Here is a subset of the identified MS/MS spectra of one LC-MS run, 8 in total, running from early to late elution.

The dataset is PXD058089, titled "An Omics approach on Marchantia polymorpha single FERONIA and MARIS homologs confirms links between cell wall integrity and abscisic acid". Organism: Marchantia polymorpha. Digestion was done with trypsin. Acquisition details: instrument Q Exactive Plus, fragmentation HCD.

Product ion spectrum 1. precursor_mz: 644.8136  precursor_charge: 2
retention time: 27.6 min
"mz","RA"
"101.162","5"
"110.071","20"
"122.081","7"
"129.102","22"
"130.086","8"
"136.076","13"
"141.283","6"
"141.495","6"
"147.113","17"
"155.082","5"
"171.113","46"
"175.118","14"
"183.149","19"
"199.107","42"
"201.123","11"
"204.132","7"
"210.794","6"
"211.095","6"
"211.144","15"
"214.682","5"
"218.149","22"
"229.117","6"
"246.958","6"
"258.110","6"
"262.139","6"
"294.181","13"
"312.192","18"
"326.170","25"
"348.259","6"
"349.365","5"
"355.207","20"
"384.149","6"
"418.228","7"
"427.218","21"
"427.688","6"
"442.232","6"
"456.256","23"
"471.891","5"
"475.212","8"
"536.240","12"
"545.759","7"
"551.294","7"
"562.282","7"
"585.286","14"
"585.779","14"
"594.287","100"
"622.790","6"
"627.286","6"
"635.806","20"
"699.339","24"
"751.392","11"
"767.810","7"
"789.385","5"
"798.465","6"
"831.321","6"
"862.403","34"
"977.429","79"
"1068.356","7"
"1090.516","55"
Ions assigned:
mz,ion
110.07,Imm-H
129.10,y1-H2O
130.09,y1-NH3
136.08,Imm-Y
147.11,y1
171.11,a2
183.15,PL-CO internal
199.11,b2
201.12,y2-NH3
211.14,PL internal
218.15,y2
229.12,LD internal
294.18,b3-H2O
312.19,b3
326.17,PLD internal
355.21,y3
427.22,b4
456.26,y4
536.24,b9^2
545.76,y9^2
585.29,y10-H2O^2
585.78,y10-NH3^2
594.29,y10^2
635.81,precursor-H2O^2
699.34,y6
862.40,y7
977.43,y8
1090.52,y9
Call: TPLDYNETHAK - confident
Intensity explained: 78%
Observed mass: 1287.613 Da

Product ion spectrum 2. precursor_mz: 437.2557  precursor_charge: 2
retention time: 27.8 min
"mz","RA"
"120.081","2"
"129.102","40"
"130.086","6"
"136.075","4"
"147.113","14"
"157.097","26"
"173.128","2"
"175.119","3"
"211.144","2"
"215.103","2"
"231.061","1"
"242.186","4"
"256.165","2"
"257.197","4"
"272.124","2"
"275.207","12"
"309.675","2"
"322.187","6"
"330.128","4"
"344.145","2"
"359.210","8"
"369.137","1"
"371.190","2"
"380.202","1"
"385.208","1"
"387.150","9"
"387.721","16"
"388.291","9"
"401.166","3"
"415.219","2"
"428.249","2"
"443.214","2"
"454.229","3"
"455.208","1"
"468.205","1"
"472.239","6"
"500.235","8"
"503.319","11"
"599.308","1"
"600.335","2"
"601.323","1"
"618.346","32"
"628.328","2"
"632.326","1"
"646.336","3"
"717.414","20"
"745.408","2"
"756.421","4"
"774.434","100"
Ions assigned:
mz,ion
129.10,a2
130.09,y1-NH3
147.11,y1
157.10,b2
215.10,VD internal
231.06,DD internal
242.19,LK internal
256.17,b3
257.20,y2-H2O
272.12,GVD internal
275.21,y2
309.68,y5^2
330.13,VDD internal
344.15,DDL internal
359.21,y6^2
371.19,b4
387.15,GVDD internal
387.72,y7^2
388.29,y3
428.25,precursor-H2O^2
443.21,VDDL internal
468.21,b5-H2O
472.24,DDLK internal
503.32,y4
599.31,b6
600.34,y5-H2O
601.32,y5-NH3
618.35,y5
717.41,y6
756.42,y7-H2O
774.43,y7
Call: VGVDDLKK - confident
Intensity explained: 88%
Observed mass: 872.497 Da

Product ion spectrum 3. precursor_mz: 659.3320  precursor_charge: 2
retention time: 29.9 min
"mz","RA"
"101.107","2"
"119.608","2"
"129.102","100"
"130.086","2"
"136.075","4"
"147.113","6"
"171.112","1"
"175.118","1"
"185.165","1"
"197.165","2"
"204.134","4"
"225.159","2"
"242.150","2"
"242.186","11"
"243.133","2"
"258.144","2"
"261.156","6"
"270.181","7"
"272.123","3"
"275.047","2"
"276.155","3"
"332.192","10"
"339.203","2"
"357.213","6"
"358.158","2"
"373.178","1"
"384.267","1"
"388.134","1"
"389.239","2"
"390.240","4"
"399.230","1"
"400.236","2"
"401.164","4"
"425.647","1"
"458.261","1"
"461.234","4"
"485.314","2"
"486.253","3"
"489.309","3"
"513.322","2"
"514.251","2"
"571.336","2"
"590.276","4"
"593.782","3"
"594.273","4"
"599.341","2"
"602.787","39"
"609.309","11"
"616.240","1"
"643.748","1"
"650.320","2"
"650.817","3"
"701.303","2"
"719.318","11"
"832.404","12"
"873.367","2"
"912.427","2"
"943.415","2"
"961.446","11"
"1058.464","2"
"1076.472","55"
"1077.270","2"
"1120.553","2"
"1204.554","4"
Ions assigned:
mz,ion
101.11,Imm-K
129.10,y1-H2O
130.09,y1-NH3
147.11,y1
204.13,y2
225.16,b2-NH3
242.19,b2
243.13,EI internal
261.16,y3
332.19,y4
339.20,b3-H2O
357.21,b3
358.16,DEI internal
388.13,EEE internal
458.26,a4
461.23,y5
486.25,b4
590.28,y6
593.78,y11-H2O^2
594.27,y11-NH3^2
599.34,b5
602.79,y11^2
650.32,precursor-H2O^2
650.82,precursor-NH3^2
701.30,y7-H2O
719.32,y7
832.40,y8
961.45,y9
1058.46,y10-H2O
1076.47,y10
Call: IKDEIEEEAGGK - confident
Intensity explained: 79%
Observed mass: 1316.649 Da

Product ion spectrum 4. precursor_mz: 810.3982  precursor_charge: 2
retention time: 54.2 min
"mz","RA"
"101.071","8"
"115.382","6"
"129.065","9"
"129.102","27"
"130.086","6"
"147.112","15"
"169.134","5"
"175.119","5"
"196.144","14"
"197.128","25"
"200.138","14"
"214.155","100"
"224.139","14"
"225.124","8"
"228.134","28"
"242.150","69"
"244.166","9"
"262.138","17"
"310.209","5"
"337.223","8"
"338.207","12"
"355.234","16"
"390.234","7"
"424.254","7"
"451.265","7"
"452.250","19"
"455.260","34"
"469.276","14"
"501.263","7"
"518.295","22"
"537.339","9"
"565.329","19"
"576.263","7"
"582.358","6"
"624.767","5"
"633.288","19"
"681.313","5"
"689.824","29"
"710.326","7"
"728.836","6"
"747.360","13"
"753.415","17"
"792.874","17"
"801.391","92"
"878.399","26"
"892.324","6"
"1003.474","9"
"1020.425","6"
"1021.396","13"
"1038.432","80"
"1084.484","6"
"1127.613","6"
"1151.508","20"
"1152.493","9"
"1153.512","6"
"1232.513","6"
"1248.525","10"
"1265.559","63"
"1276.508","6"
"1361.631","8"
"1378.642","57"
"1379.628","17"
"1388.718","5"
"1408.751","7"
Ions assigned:
mz,ion
101.07,a1
129.10,y1-H2O
130.09,y1-NH3
147.11,y1
200.14,IN-CO internal
214.16,a2
224.14,b2-H2O
225.12,b2-NH3
228.13,IN internal
242.15,b2
262.14,y2
337.22,b3-H2O
338.21,b3-NH3
355.23,b3
390.23,y3
451.27,b4-H2O
452.25,b4-NH3
469.28,b4
501.26,y4-NH3
518.30,y4
565.33,b5-NH3
576.26,y9^2
582.36,b5
624.77,y10-NH3^2
633.29,y10^2
681.31,y11-NH3^2
689.82,y11^2
728.84,b12-NH3^2
747.36,y6
801.39,precursor-H2O^2
878.40,y7
1020.43,y8-H2O
1021.40,y8-NH3
1038.43,y8
1084.48,b9-H2O
1151.51,y9
1248.53,y10-NH3
1265.56,y10
1361.63,y11-NH3
1378.64,y11
Call: QIINIC[+57.0215]MNDQKDK - confident
Intensity explained: 79%
Observed mass: 1618.782 Da

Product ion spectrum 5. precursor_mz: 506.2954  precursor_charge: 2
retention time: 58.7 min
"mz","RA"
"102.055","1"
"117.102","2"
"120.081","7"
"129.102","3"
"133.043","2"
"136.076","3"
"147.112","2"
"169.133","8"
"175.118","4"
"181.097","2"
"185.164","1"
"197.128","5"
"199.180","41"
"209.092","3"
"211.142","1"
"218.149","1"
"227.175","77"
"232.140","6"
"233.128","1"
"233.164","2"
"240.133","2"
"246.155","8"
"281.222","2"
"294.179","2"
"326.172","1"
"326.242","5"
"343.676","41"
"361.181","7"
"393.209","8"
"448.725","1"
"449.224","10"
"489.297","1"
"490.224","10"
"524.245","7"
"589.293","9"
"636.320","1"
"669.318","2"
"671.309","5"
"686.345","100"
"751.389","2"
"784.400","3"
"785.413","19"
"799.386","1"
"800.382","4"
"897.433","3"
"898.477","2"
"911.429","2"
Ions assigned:
mz,ion
102.06,Imm-E
169.13,VP-CO internal
175.12,y1
197.13,VP internal
199.18,a2
227.18,b2
232.14,y2
326.17,PVE internal
326.24,b3
343.68,y6^2
361.18,y3
393.21,y7^2
490.22,y4
589.29,y5
669.32,y6-NH3
686.35,y6
785.41,y7
Call: LLVPVEEGR - confident
Intensity explained: 80%
Observed mass: 1010.576 Da

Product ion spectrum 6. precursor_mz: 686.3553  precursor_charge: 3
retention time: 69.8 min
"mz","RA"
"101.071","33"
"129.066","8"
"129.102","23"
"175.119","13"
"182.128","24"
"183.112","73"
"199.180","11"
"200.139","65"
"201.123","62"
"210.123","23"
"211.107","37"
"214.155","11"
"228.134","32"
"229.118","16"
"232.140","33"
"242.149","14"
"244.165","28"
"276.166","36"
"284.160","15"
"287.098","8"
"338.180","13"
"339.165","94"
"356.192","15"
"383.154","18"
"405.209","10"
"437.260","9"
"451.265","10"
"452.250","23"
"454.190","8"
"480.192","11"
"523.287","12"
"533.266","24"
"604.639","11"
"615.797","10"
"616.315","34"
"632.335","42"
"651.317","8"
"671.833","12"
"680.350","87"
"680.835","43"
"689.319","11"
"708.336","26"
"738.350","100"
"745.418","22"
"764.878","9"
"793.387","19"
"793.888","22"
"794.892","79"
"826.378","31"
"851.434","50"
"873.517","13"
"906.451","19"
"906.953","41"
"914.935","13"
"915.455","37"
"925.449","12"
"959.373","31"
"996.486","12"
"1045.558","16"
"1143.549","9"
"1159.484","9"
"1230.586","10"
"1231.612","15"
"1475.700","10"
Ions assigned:
mz,ion
101.07,a1
175.12,y1
200.14,a2
201.12,ID-CO internal
210.12,b2-H2O
211.11,b2-NH3
214.16,QL-CO internal
228.13,b2
229.12,ID internal
242.15,QL internal
276.17,y2
338.18,b3-H2O
339.17,b3-NH3
356.19,b3
405.21,y3
437.26,y7^2
451.27,b4-H2O
452.25,b4-NH3
523.29,y9^2
533.27,y4
616.32,y11^2
632.34,y5
671.83,y12-H2O^2
680.35,precursor-H2O^3
680.84,y12^2
738.35,y13^2
745.42,y6
794.89,y14^2
851.43,y15^2
873.52,y7
906.45,y16-H2O^2
906.95,y16-NH3^2
915.46,y16^2
1045.56,y9
1475.70,y13
Call: QVQLIDEGEGDKIVQETR - confident
Intensity explained: 69%
Observed mass: 2056.044 Da

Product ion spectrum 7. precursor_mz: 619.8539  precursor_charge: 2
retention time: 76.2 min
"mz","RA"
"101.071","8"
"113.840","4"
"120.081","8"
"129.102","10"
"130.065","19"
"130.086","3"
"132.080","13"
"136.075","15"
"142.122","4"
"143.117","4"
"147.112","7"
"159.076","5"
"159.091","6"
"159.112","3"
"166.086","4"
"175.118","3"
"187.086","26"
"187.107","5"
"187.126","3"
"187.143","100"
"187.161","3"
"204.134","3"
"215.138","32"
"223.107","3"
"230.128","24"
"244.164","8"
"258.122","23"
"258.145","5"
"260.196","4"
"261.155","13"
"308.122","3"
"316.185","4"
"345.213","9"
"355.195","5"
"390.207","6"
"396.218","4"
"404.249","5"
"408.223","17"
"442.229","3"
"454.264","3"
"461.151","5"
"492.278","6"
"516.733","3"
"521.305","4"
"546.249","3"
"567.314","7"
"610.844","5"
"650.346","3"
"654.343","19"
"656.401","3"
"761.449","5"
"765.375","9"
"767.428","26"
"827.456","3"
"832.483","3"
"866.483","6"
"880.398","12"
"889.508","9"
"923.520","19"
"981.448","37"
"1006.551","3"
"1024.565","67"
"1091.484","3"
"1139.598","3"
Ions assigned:
mz,ion
129.10,y1-H2O
130.09,y1-NH3
136.08,Imm-Y
147.11,y1
159.08,TG internal
187.14,a2
215.14,b2
258.15,TGV internal
260.20,y2
308.12,SYG internal
316.19,b3
355.20,b4-H2O
404.25,y4
454.26,b5-H2O
567.31,y5
610.84,precursor-H2O^2
654.34,y6
767.43,y7
923.52,y9
1006.55,y10-H2O
1024.57,y10
Call: TITGVLSYGSLK - confident
Intensity explained: 50%
Observed mass: 1237.693 Da
Likely co-fragmented peptide: AWTDDEIFGGK (2+, m/z 619.79): y2 204.13, b2 258.12, y3 261.16, y4 408.22, y5 521.31, y6 650.35, y7 765.38, y8 880.40, y9 981.45

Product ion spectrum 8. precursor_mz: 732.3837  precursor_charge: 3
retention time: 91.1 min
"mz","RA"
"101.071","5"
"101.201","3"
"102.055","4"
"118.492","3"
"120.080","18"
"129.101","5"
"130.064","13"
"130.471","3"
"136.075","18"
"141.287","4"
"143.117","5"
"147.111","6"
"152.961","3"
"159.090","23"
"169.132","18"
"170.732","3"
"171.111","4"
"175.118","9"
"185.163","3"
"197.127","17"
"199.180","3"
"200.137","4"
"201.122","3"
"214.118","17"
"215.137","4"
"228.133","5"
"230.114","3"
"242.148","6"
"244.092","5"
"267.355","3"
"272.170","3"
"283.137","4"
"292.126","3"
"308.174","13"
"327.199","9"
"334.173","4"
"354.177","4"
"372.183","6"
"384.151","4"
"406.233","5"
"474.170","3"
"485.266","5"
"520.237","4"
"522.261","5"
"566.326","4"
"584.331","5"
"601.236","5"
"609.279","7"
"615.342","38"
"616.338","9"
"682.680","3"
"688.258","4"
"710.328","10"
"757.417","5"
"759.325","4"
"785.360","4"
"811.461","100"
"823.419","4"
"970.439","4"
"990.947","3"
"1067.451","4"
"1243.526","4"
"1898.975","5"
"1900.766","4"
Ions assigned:
mz,ion
101.07,a2
102.06,Imm-E
159.09,Imm-W
169.13,PV-CO internal
175.12,y1
197.13,PV internal
200.14,VQ-CO internal
215.14,TI internal
228.13,VQ internal
230.11,b3
283.14,b4-H2O
308.17,y5^2
354.18,b5-H2O
372.18,b5
406.23,y7^2
485.27,b6
566.33,b7-H2O
584.33,b7
615.34,y5
811.46,y7
823.42,b9-H2O
Call: GATAALVQEEDWIPVPTIER - fairly confident
Intensity explained: 54%
Observed mass: 2194.129 Da